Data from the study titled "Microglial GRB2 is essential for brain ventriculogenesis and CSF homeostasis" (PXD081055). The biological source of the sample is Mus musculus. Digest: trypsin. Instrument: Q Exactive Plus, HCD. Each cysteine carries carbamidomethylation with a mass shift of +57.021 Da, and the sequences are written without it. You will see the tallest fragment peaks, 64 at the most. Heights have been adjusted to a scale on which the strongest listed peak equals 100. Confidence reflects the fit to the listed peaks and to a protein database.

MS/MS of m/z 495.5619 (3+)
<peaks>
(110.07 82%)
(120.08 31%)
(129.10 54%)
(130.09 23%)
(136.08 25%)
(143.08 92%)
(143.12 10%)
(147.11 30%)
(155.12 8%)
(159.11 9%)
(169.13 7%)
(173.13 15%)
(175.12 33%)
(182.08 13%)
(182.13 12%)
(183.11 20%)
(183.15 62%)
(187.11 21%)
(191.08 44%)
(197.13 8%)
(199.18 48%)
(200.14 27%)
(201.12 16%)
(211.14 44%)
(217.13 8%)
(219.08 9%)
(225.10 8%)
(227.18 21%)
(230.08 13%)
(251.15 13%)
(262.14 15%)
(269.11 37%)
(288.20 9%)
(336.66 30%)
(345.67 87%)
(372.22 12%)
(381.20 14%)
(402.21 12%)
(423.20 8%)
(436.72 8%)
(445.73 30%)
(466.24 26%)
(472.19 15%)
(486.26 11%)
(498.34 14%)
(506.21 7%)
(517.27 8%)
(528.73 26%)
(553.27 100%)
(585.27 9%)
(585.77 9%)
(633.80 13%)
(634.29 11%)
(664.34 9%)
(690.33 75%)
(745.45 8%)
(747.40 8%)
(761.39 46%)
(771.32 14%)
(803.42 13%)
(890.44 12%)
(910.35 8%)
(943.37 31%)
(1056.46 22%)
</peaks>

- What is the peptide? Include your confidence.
  * SMPLIGDHQDEDK (99%)

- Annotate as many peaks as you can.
  110.07 = H immonium, 129.10 = y1-H2O, 191.08 = a2, 943.37 = y8, 147.11 = y1, 528.73 = y9^2+, 130.09 = y1-NH3, 1056.46 = y9, 472.19 = y8^2+, 262.14 = y2, 771.32 = y6, 633.80 = y11^2+, 585.77 = y10^2+ M+1, 219.08 = b2, 585.27 = y10^2+, 506.21 = y4

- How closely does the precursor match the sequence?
  The mass error is +1.7 ppm, as the calculated m/z is 495.5610.

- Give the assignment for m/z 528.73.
  For m/z 528.73, the assignment is y9^2+: the last 9 residues (IGDHQDEDK), charge 2+.